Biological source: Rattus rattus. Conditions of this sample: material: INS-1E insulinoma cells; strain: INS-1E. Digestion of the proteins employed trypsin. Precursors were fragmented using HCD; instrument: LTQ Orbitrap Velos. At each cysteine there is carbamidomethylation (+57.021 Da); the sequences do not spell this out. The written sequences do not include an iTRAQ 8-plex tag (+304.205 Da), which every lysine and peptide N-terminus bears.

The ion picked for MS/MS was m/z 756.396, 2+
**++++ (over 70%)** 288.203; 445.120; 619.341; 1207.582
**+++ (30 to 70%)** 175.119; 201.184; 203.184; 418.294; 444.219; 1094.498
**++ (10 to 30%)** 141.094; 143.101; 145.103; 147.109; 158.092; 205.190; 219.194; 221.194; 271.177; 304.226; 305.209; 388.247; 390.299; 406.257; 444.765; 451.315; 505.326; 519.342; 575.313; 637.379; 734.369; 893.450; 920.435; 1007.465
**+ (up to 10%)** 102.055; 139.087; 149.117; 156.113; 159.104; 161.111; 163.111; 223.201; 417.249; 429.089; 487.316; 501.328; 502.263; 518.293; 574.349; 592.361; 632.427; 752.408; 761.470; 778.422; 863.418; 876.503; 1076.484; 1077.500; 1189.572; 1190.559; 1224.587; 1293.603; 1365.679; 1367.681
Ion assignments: y1 +R at 175.12, y2 +L at 288.20, y3 +E at 417.25, y4 +T at 518.29, y5 +T at 619.34, y6 +D at 734.37, y7 +E at 863.42, y8 +G at 920.44, y9 +S at 1007.47, y10 +S at 1094.50, b1 +L at 418.29, b2 +S at 505.33, b3 +S at 592.36, b5 +GE at 778.42, b6 +D at 893.45, b9 +TTE at 1224.59, y1-NH3 at 158.09, y2-NH3 at 271.18, y10-H2O at 1076.48, b2-H2O at 487.32, b3-H2O at 574.35, a1 at 390.30, immonium E at 102.06, intact tag at 305.21, y10-H2O isotope at 1077.50
What it could be: {"LSSGEDTTELR": 0.99}
Mods: only the fixed ones
Formula: C55[13C]7H106N17[15N]O25
Intensity explained: 49%
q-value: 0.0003